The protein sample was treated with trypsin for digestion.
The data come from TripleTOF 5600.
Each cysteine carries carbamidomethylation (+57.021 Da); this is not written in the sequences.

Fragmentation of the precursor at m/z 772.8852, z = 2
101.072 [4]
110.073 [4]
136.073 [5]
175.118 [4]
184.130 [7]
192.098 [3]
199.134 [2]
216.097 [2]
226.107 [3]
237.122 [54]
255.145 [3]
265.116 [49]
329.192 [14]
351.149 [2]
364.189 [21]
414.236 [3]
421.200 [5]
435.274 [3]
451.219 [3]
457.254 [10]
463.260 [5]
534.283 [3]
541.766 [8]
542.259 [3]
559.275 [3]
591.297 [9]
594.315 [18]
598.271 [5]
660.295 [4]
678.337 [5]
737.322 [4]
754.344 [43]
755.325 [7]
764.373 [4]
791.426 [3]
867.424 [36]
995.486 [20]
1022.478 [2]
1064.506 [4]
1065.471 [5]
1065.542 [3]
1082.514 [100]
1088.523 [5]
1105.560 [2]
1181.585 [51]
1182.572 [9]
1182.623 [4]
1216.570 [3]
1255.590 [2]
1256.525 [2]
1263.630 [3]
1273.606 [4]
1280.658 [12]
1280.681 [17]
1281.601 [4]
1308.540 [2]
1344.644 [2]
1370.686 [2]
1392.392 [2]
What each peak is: y9 1082.51, a2 237.12, y10 1181.59, b2 265.12, y6 754.34, y7 867.42, b3 364.19, y8 995.49, y5 594.32, y3 329.19, y11 1280.66, y4 457.25, y10++ 591.30, y9++ 541.77, Y immonium 136.07, b9 1088.52, y9-NH3 1065.47, b4 463.26, b6 678.34, y6-NH3 737.32, parent-NH3++ 764.37, Q immonium 101.07, H immonium 110.07, y1 175.12, y9-H2O 1064.51, b11 1273.61, b7 791.43, y2-NH3 255.15, internal-VVSQ 414.24, b10 1216.57, y11-NH3 1263.63, internal-SQ 216.10, b11-H2O 1255.59
Proposed peptide: TYVVSQICHQGPR 0.99
Error: -0.5 ppm | Explained intensity: 83% | Bonds covered: 11 of 12 | Precursor neutral mass: 1543.756 Da | Stretches of unproven order: T1-Y2